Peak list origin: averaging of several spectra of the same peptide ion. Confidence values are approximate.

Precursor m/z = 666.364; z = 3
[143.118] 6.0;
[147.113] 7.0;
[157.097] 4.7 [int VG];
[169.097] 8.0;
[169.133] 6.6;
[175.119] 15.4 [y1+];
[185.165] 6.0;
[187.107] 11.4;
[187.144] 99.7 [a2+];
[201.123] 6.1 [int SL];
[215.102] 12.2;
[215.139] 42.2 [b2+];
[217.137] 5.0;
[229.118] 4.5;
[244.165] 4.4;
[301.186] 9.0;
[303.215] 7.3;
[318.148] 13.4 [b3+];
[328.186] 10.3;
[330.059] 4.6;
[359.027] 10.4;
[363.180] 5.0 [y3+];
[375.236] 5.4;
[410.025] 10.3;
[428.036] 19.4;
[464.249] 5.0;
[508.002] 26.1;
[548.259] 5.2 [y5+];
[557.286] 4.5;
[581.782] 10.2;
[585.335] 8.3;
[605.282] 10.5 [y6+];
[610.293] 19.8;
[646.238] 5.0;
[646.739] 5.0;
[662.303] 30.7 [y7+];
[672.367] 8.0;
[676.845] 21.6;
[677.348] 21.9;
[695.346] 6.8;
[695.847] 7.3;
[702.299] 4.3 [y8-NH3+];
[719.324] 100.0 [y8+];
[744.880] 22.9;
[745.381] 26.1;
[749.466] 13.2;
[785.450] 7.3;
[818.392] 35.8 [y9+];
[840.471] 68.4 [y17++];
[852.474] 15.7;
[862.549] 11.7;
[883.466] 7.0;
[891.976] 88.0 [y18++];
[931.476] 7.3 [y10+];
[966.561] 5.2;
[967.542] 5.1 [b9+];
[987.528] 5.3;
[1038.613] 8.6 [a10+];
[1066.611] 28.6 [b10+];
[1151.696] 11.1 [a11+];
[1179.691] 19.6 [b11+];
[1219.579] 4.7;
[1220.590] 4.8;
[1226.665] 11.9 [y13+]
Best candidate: TLCPSLRPVVIVGGGGQMGR 0.99
PTMs: none
Molecular formula: C85H149N27O24S2
Monoisotopic mass: 1996.0710 Da
Source protein: T-protein (tyrA, P07023)
Position in protein: 93-112
Protein's organism: Escherichia coli
Order taken from the database: T1-L2, P4-R7, P8-V9, G16-Q17, M18-G19

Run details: The sample analysed here came from Escherichia coli. The fragments were produced by HCD.